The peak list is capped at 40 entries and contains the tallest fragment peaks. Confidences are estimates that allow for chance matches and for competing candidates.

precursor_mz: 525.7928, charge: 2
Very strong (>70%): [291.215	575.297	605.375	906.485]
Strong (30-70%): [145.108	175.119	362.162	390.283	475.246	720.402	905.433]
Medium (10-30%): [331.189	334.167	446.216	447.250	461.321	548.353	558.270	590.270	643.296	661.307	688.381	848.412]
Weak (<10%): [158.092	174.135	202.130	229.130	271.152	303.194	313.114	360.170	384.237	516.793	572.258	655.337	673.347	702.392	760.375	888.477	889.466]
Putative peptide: (+144.10)-WDGSAVK(+144.10), probability 99%
Mods: an iTRAQ 4-plex tag on the N-terminus and an iTRAQ 4-plex tag on K7
Chemical formula: C42[13C]6H75N11[15N]2O13
Calculated monoisotopic mass: 1049.5749 Da
Precursor mass error: -3.7 ppm
Explained intensity: 49%
Bond coverage: 6 of 6
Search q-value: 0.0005
Neutral mass: 1049.571 Da
Residues the ladder does not order: none
Annotated peaks: 145.11: cleaved tag | 291.22: y1 | 303.19: y5^2 | 331.19: b1 | 390.28: y2 | 446.22: b2 | 461.32: y3 | 475.25: a3 | 516.79: precursor-H2O^2 | 548.35: y4 | 572.26: b4-H2O | 590.27: b4 | 605.38: y5 | 643.30: b5-H2O | 661.31: b5 | 702.39: y6-H2O | 720.40: y6 | 760.38: b6

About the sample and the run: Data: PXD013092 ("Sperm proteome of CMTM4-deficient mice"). Derived from Mus musculus. Proteolysis was carried out with trypsin. Acquisition instrument: Q Exactive.